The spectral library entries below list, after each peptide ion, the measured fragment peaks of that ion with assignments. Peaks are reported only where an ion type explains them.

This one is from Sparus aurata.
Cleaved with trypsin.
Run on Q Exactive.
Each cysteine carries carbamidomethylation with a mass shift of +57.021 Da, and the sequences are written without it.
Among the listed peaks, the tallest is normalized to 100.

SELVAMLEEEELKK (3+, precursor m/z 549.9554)
mz=129.102, height=100, label=y1-H2O
mz=130.086, height=24, label=y1-NH3
mz=147.112, height=40, label=y1
mz=189.086, height=92, label=a2
mz=217.081, height=83, label=b2
mz=275.207, height=16, label=y2
mz=284.196, height=21, label=internal-LVA
mz=302.152, height=9, label=internal-VAM
mz=316.167, height=6, label=internal-AML
mz=330.164, height=18, label=b3
mz=388.133, height=7, label=internal-EEE
mz=388.290, height=10, label=y3
mz=509.274, height=11, label=y8++
mz=517.335, height=7, label=y4
mz=574.796, height=6, label=y9++
mz=575.294, height=7, label=y9++ M+1
mz=610.312, height=15, label=y10++
mz=646.375, height=13, label=y5
mz=775.416, height=22, label=y6
mz=873.432, height=25, label=b8
mz=886.447, height=9, label=y7-H2O
mz=904.457, height=38, label=y7
mz=1017.541, height=36, label=y8
mz=1148.581, height=15, label=y9
mz=1219.618, height=27, label=y10
Probability: 99%

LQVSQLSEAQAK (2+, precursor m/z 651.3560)
mz=101.071, height=10, label=Imm-Q
mz=129.102, height=10, label=y1-H2O
mz=147.112, height=7, label=y1
mz=200.139, height=5, label=y2-H2O
mz=201.087, height=6, label=internal-EA
mz=216.097, height=10, label=internal-SQ
mz=225.123, height=29, label=b2-NH3
mz=242.149, height=100, label=b2
mz=329.180, height=9, label=y3-NH3
mz=341.218, height=6, label=b3
mz=346.206, height=6, label=y3
mz=417.245, height=15, label=y4
mz=585.807, height=11, label=y11-H2O++
mz=615.308, height=14, label=y6-H2O
mz=633.318, height=32, label=y6
mz=746.405, height=26, label=y7
mz=857.437, height=6, label=y8-NH3
mz=874.455, height=9, label=y8
mz=961.492, height=42, label=y9
mz=1060.559, height=36, label=y10
Probability: 99%